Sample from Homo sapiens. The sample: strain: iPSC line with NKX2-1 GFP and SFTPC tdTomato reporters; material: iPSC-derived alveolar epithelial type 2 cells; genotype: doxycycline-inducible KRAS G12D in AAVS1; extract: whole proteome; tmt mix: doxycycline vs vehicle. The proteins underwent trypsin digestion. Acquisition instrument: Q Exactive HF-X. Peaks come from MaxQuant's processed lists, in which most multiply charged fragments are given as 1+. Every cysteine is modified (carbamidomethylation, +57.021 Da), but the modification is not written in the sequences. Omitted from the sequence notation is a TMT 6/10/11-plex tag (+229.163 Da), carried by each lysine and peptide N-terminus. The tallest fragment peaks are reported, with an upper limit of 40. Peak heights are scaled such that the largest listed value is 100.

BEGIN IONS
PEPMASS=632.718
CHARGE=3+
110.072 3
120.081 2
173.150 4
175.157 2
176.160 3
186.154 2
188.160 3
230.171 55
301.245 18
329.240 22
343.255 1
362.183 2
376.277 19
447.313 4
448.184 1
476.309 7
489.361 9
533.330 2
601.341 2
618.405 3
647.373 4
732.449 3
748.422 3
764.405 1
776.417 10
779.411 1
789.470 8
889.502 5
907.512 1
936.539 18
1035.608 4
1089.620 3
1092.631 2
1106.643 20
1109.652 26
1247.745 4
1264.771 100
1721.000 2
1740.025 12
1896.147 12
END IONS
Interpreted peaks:
| m/z | ion |
|---|---|
| 230.171 | whole tag |
| 376.277 | y1 |
| 1896.147 | p |
| 447.313 | y2 |
| 601.341 | b3 |
| 764.405 | b4 |
| 343.255 | b1 |
Call: IEEYISKQAK
Confidence in the match: fairly confident
Cleavages seen: 5 of 9 | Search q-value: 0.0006 | Neutral mass: 1895.132 Da | Residues the ladder does not order: I5-Q8